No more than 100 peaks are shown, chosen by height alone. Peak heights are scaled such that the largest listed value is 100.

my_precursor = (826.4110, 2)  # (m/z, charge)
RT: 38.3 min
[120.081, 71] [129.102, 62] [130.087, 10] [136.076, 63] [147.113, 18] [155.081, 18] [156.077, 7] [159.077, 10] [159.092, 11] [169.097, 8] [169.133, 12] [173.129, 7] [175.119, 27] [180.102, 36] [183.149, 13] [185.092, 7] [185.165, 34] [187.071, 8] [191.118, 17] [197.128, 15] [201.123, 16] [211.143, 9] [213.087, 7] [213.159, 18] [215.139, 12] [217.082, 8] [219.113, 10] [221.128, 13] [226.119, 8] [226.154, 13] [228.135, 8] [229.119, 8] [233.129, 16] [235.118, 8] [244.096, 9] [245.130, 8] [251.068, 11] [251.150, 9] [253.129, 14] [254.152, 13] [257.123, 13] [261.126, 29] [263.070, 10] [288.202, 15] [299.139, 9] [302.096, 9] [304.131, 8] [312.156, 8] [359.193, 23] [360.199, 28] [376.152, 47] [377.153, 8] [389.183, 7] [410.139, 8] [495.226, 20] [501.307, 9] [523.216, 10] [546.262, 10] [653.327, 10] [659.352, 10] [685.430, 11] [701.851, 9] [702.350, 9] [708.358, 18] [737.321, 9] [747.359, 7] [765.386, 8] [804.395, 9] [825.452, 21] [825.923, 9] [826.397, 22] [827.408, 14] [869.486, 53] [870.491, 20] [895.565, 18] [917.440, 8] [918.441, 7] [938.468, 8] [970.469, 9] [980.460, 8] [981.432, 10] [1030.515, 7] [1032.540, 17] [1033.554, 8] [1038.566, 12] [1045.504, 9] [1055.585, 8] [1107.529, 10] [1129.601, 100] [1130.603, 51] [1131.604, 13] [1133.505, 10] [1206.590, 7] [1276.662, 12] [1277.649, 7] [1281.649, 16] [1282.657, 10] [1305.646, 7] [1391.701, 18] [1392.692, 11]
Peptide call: LM[Oxidation]DFPYPIIADQGR, probability 99%
Mods: oxidation on M2
Share of listed intensity explained: 41%
Backbone bonds with an ion: 9 of 13
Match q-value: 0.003
From protein: Thioredoxin domain-containing protein (pdam_00009060, A0A3M6T9B1)
Position in protein: 91-104
Termini: one end was not made by the enzyme
Interpreted peaks: 120.081: immonium F | 136.076: immonium Y | 175.119: y1 | 197.128: b2-CH4SO | 233.129: a2 | 261.126: b2 | 312.156: b3-CH4SO | 360.199: y3 | 376.152: b3 | 377.153: b3+i | 410.139: internal M[Oxidation]DF | 495.226: a4 | 523.216: b4 | 546.262: y5 | 659.352: y6 | 869.486: y8 | 870.491: y8+i | 1032.540: y9 | 1129.601: y10 | 1130.603: y10+i | 1131.604: y10+2i | 1276.662: y11 | 1391.701: y12

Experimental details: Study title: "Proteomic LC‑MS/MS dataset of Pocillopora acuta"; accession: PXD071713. The biological source of the sample is Pocillopora acuta. Sample conditions: material: whole larvae (pool of 10); time: planula larva. Digest: trypsin. Instrument = Q Exactive HF; fragmentation = HCD.